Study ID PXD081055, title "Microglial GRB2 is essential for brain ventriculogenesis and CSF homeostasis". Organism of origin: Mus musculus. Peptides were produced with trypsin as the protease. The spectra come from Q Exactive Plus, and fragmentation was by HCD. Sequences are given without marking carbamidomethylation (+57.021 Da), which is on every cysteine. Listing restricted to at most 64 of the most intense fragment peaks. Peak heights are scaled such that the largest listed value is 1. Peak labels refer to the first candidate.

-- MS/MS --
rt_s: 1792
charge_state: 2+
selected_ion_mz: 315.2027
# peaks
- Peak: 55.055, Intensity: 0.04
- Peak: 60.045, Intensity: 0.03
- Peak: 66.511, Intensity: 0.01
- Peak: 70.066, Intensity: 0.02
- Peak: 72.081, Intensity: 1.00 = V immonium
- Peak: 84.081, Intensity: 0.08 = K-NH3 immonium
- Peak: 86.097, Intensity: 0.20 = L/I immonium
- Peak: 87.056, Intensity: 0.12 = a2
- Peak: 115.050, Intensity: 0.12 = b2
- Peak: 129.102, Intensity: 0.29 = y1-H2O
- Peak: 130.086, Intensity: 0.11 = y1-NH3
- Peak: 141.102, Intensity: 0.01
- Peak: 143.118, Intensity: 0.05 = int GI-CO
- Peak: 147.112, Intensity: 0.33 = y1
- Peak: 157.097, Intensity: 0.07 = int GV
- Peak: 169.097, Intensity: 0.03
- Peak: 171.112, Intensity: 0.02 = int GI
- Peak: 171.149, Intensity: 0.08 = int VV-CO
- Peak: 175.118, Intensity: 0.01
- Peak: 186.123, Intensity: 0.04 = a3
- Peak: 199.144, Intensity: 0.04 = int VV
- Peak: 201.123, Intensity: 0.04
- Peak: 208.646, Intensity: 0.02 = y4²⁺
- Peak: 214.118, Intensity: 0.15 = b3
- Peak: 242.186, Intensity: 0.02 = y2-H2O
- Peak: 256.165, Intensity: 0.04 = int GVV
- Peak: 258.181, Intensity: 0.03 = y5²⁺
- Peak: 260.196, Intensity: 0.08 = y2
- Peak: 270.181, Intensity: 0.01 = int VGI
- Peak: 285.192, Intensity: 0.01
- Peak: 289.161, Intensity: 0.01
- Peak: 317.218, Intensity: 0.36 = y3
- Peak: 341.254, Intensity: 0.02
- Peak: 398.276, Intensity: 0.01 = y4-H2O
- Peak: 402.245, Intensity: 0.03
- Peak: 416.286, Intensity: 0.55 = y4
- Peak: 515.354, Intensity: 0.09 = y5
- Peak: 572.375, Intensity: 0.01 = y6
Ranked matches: {"GGVVGIK": "99%"}
PTMs: none; Molecular formula: C28H52N8O8; Theoretical neutral mass: 628.3908 Da; Precursor mass error: +0.1 ppm; Explained intensity: 94%; Cleavages seen: 6 of 6; Residues the ladder does not order: none